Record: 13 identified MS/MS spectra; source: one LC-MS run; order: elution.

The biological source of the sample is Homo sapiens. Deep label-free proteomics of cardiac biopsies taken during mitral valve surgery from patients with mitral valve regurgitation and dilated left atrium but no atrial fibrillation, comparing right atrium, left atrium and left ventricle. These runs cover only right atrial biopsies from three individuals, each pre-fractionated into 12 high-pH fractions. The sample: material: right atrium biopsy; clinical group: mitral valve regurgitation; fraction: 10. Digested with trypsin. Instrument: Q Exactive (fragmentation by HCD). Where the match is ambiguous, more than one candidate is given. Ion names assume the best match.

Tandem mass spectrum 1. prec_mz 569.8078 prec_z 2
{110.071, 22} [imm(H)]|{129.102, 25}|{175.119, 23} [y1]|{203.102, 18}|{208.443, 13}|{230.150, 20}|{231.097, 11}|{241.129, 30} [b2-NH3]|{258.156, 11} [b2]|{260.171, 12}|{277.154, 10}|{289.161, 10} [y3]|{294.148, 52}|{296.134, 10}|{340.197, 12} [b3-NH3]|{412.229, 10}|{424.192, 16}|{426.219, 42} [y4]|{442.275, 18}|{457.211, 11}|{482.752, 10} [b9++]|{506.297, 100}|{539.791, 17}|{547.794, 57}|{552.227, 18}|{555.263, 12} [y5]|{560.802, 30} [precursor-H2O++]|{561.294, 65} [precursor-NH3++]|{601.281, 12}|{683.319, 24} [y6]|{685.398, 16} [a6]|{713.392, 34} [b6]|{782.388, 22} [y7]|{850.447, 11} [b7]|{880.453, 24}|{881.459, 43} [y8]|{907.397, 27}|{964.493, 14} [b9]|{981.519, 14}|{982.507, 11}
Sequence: TRVVQEHGGR - 99%

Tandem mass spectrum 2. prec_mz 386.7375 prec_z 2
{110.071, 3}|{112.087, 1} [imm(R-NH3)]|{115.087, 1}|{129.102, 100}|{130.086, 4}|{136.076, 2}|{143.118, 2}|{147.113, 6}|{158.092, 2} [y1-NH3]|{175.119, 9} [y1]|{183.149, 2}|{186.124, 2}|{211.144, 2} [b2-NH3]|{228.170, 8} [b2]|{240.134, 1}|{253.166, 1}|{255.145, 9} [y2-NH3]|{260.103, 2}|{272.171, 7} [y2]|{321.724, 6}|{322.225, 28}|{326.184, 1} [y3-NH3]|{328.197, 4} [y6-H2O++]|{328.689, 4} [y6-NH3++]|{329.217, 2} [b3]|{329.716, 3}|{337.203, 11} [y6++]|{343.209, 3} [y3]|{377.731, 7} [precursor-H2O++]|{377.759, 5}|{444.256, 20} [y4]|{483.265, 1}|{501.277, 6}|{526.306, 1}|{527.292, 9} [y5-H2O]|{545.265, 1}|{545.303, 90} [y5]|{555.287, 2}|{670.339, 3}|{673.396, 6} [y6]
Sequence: VKTTAPR - 99%

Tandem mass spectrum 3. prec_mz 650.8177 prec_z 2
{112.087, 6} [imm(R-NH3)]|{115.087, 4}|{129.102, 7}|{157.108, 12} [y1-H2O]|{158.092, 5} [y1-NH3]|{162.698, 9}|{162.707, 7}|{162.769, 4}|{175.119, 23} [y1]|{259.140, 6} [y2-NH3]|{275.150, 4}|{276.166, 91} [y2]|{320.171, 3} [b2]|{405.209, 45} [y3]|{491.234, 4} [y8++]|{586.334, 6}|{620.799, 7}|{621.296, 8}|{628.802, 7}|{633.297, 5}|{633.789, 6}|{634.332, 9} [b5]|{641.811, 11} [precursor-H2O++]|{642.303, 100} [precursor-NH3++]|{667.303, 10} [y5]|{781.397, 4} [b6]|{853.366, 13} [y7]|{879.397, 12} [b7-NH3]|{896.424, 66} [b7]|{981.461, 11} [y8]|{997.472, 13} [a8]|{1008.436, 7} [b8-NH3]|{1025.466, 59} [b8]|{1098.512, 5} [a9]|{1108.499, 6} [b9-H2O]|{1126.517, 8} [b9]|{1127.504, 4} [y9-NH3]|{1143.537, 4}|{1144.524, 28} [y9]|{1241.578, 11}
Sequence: RYKGEFDETR - 99%

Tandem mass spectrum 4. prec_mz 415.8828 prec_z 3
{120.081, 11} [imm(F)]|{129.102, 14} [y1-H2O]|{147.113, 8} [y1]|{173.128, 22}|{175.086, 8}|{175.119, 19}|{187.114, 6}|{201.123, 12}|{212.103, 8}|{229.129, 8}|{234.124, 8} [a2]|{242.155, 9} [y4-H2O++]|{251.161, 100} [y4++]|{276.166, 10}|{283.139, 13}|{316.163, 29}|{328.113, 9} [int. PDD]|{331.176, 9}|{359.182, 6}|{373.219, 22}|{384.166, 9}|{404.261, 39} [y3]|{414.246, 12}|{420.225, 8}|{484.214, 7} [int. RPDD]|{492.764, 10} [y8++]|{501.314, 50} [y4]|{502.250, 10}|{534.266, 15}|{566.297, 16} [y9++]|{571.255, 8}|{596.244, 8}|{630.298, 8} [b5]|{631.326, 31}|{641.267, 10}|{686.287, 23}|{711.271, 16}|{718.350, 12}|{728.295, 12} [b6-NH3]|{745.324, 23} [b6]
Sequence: NFRPDDPTRK - 99%

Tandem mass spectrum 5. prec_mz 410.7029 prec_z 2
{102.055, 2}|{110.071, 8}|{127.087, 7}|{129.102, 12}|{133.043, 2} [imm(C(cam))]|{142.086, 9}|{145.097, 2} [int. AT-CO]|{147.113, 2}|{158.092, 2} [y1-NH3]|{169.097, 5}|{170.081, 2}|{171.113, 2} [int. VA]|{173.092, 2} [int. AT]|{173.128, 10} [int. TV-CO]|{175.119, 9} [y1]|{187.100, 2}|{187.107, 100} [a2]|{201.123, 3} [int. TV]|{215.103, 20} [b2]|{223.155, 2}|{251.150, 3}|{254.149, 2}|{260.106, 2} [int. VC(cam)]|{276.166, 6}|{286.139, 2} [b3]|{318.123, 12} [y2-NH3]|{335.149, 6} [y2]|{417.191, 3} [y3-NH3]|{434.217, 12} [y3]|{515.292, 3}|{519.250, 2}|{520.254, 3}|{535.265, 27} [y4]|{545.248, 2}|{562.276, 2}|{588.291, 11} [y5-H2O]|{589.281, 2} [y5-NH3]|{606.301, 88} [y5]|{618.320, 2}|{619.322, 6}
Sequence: DVATVC(cam)R - 99%

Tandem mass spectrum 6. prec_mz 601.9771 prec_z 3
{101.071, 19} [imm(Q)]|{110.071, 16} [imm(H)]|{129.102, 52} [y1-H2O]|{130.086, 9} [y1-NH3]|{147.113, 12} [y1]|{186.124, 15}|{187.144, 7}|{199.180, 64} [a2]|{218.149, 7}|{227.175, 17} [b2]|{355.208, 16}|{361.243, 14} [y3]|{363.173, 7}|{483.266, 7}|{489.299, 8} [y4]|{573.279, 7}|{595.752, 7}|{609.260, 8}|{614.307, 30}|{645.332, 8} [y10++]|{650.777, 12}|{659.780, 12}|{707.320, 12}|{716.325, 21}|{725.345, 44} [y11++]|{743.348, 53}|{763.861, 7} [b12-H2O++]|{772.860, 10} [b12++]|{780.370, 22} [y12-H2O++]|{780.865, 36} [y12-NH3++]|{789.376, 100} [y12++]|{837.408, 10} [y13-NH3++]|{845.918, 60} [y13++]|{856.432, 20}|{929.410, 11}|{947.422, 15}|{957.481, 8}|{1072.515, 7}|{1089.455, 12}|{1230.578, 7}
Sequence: ILQC(cam)YRENTHQTLK - 99%
Another precursor seems to contribute: GKGMQAGTDTLEMQHAK/3 at m/z 601.62, with b2 186.124, y2 218.149, y3 355.208, y4 483.266, b6 573.279, y5 614.307, y6 743.348, y7 856.432, b10 947.422, y8 957.481, y11 1230.578

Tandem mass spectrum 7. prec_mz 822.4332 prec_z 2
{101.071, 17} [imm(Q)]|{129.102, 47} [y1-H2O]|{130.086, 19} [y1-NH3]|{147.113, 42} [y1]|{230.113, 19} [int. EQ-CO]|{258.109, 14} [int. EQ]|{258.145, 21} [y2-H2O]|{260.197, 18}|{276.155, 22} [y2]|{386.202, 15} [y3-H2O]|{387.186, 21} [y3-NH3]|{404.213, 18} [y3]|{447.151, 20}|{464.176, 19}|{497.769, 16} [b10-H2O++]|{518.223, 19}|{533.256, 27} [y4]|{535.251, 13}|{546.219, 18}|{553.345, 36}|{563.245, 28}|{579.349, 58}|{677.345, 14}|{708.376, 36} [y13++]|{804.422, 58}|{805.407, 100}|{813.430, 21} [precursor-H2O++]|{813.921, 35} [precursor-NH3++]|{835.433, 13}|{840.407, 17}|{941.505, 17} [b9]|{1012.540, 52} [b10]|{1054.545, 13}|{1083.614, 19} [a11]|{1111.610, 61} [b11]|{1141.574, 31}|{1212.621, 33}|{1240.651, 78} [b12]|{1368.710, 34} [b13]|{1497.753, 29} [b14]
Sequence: VEALREAATAVEQEK - 99%

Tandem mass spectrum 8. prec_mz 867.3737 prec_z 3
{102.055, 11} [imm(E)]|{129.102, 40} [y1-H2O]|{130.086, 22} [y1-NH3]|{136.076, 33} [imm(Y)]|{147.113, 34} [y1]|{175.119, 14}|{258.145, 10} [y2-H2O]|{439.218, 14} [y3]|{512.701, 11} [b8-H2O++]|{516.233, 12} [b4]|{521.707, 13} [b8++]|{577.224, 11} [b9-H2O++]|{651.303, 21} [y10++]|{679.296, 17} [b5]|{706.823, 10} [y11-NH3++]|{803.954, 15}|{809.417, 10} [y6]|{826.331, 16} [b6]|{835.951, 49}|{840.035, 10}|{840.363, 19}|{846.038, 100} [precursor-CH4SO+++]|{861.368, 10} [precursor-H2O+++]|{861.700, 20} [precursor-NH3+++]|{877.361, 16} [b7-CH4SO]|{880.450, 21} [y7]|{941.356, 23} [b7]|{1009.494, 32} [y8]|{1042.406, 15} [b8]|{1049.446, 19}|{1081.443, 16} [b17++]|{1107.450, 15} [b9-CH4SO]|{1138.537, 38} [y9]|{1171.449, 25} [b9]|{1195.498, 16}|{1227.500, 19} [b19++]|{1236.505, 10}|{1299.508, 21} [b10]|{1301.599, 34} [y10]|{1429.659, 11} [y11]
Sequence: RAQC(cam)YM(ox)DTEQYEEAVRDYEK - 99%

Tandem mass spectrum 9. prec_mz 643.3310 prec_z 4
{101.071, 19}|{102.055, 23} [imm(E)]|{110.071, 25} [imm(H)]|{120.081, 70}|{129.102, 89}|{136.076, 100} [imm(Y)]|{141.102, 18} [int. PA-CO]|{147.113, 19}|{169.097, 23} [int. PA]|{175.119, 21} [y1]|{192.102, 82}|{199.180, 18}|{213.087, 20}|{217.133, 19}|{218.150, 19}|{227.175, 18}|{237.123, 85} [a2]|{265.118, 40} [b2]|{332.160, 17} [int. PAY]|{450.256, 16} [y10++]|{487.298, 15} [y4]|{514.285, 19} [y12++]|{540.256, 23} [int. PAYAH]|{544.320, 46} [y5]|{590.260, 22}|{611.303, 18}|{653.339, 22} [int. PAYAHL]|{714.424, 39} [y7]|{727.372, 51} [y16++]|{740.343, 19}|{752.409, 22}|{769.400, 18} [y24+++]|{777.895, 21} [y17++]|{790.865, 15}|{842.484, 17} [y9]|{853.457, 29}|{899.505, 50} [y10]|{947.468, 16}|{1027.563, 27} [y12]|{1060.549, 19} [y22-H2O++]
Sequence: YTPAYAHLVTPAEEGAGGAGLGPSKR - 90%

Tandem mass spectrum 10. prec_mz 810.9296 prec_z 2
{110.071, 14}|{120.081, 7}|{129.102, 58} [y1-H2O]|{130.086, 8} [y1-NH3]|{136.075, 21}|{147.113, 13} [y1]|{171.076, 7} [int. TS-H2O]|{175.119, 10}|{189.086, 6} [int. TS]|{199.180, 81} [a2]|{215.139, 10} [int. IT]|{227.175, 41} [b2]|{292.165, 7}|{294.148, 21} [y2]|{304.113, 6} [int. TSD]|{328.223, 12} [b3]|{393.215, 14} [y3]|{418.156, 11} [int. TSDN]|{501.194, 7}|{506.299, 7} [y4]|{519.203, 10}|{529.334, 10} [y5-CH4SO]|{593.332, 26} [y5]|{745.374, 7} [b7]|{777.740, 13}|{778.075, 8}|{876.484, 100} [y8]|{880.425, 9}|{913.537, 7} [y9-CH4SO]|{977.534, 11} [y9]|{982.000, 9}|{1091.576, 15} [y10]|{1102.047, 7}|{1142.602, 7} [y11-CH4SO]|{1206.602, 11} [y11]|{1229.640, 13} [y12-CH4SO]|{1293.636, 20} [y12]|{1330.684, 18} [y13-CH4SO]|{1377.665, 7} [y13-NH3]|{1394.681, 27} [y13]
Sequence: LITSDNTPSVSLVM(ox)K - 99%

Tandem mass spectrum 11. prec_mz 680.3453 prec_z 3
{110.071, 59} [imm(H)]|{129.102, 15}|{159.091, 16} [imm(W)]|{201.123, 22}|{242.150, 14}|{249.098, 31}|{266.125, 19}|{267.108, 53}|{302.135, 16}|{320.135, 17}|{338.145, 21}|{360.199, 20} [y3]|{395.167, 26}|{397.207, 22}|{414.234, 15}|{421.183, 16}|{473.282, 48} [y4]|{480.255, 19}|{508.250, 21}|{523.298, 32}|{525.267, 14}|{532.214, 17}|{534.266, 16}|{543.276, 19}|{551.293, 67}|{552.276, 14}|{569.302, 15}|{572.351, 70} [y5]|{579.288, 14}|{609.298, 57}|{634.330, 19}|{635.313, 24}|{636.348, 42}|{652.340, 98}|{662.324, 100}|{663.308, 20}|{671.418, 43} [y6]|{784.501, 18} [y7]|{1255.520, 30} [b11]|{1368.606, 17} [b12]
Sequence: GTWESHPETTELVVLQGR - 90%

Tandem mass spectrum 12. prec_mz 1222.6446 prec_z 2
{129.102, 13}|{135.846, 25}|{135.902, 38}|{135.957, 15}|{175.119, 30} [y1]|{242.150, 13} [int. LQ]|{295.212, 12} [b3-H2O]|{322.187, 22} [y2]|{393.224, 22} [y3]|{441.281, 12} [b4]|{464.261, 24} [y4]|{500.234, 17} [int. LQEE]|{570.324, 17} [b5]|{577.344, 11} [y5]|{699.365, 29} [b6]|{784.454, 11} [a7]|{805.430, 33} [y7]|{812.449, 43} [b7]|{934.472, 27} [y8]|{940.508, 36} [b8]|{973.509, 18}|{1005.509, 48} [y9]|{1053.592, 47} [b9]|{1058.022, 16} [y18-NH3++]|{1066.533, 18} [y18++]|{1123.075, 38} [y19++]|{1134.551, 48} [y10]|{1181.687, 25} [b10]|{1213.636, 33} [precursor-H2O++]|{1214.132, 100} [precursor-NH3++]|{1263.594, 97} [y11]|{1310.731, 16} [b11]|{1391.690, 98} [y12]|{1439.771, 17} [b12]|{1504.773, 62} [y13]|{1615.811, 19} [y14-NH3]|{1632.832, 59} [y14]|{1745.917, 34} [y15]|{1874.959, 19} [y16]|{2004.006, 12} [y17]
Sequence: AKLQEEIQLKEEAENNLAAFR - 99%

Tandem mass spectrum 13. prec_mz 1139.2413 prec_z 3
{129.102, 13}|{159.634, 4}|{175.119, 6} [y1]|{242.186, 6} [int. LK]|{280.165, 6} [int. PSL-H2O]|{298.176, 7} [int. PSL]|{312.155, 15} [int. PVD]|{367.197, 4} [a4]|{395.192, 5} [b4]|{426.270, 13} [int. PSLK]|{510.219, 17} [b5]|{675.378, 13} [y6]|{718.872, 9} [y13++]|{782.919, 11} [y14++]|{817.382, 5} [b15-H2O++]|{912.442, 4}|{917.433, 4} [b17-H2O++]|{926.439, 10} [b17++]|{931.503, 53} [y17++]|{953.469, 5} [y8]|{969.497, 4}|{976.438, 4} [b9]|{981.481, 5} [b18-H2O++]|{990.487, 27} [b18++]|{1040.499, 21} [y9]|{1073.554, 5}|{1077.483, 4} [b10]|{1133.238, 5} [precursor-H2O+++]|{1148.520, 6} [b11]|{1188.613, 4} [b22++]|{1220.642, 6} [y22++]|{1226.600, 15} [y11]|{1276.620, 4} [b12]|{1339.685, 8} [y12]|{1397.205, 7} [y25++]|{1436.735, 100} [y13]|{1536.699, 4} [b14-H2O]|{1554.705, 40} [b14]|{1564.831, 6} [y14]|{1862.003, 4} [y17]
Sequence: (pyro)-QSPVDIDTHTAKYDPSLKPLSVSYDQATSLR - 99%